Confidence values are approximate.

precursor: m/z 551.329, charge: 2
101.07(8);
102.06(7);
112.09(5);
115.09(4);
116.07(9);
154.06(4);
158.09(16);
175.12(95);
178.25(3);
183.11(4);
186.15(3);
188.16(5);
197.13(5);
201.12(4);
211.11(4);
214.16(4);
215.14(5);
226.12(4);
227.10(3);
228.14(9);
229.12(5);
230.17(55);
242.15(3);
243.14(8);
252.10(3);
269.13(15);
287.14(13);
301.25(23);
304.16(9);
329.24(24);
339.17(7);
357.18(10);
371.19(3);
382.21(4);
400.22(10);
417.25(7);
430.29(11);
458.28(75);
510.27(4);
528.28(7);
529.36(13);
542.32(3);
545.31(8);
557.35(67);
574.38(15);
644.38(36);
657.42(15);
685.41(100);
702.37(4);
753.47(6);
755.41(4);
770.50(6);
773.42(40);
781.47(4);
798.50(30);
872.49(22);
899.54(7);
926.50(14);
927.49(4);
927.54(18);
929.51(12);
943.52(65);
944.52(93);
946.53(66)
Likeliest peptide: (tmt)-VEVQLER (near certain)
PTMs: a TMT 6/10/11-plex tag on the N-terminus; Calculated mass: 1100.6393 Da; Explained intensity: 68%; Backbone bonds with an ion: 6 of 6; Source protein: Flagellar assembly protein FliH (Dhaf_4148, B8FTR4); Observed mass: 1100.643 Da
Fragment assignments: Q immonium = 101.07, E immonium = 102.06, R-NH3 immonium = 112.09, y1-NH3 = 158.09, y1 = 175.12, int. EV-CO = 201.12, int. EV-H2O = 211.11, int. QL-CO = 214.16, int. LE-CO = 215.14, int. VQ = 228.14, int. EV = 229.12, cleaved tag = 230.17, int. QL = 242.15, int. LE = 243.14, y2-NH3 = 287.14, a1 = 301.25, y2 = 304.16, b1 = 329.24, int. EVQ-H2O = 339.17, int. EVQ = 357.18, int. QLE = 371.19, y3-NH3 = 400.22, y3 = 417.25, a2 = 430.29, b2 = 458.28, y4-NH3 = 528.28, a3 = 529.36, prec-H2O^2 = 542.32, y4 = 545.31, b3 = 557.35, y5 = 644.38, a4 = 657.42, b4 = 685.41, y6-H2O = 755.41, a5 = 770.50, y6 = 773.42, b5-NH3 = 781.47, b5 = 798.50, a6 = 899.54, b6 = 927.54

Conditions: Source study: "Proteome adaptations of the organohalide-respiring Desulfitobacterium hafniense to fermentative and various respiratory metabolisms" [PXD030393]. Sample origin: Desulfitobacterium hafniense DCB-2. Sample details: strain: DCB-2; material: cells; extract: OFF-Gel peptide fraction; fraction: 02. Cleaved with trypsin. Fragmentation: HCD; instrument: Orbitrap Fusion Lumos.